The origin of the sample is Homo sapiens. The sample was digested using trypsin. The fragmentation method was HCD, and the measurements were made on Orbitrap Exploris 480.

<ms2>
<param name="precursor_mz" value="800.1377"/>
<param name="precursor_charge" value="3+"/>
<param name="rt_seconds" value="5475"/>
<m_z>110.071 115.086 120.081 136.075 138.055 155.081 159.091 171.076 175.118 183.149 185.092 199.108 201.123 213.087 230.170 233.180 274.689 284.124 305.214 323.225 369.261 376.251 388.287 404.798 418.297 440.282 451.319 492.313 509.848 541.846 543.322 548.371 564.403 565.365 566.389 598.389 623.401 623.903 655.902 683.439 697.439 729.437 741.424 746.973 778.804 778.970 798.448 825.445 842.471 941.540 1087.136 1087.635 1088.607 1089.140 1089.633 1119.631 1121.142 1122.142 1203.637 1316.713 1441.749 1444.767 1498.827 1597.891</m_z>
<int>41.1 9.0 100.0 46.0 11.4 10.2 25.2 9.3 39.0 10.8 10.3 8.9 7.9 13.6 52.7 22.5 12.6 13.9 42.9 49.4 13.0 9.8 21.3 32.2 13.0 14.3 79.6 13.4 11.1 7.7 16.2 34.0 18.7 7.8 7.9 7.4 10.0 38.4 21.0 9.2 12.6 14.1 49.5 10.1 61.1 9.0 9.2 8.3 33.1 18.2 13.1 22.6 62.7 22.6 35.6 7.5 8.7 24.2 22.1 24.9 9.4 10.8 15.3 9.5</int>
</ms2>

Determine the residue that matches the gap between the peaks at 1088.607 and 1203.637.
They sit 115.030 apart, and that matches aspartate (D) (residue mass 115.027).

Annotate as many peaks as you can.
F immonium = 120.08, y1 = 175.12, intact tag = 305.21, b1++ = 369.26, b3++ = 492.31, b4++ = 541.85, y5 = 543.32, b5++ = 598.39, b6++ = 655.90, b7++ = 729.44, y7 = 741.42, precursor-CH4SO+++ = 778.80, b8++ = 778.97, y8-NH3 = 825.45, y8 = 842.47, y9 = 941.54, y10 = 1088.61, y11 = 1203.64, y12 = 1316.71, y14-CH4SO = 1498.83, y15-CH4SO = 1597.89

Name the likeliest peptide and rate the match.
[+304.2071]-K[+304.2071]VM[+15.9949]VLDFVTPTPLGTR
How sure: high

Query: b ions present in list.
b1, b3, b4, b5, b6, b7 and b8.

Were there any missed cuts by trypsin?
Count: 1. Location: after K1.

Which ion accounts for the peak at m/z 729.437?
m/z 729.437: b7++, the first 7 residues (KVMVLDF), charge 2+.